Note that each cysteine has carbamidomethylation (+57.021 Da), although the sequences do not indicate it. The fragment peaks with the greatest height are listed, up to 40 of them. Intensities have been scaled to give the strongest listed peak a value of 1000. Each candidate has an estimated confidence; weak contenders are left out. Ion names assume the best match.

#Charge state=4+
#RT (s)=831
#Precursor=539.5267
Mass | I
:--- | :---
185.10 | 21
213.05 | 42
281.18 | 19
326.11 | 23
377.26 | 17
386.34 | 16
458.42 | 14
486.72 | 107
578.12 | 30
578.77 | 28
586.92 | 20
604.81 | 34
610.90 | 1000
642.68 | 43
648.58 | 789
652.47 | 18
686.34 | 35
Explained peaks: 185.10 -> a2, 213.05 -> b2, 326.11 -> b3, 586.92 -> y10(2+), 610.90 -> y16(3+), 648.58 -> y17(3+)
Peptide call: VLLPSKDVMQGTDEHVVCK
ID confidence: confident
Other contenders: none in contention
Molecular formula: C92H155N25O30S2
Calculated mass: 2154.0813 Da
Bond coverage: 3 of 18
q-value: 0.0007

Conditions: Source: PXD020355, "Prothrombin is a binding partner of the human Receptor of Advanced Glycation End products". The material is from Homo sapiens. Experimental condition: material: plasma; extract: pull-down eluate, SDS-PAGE gel band, trypsin and chymotrypsin in-gel digest; fraction: gel spot 63. Proteins were cut into peptides with trypsin. Tandem mass spectra were obtained on LTQ Orbitrap by means of CID fragmentation. Expect fragment mass errors of up to 0.5 m/z.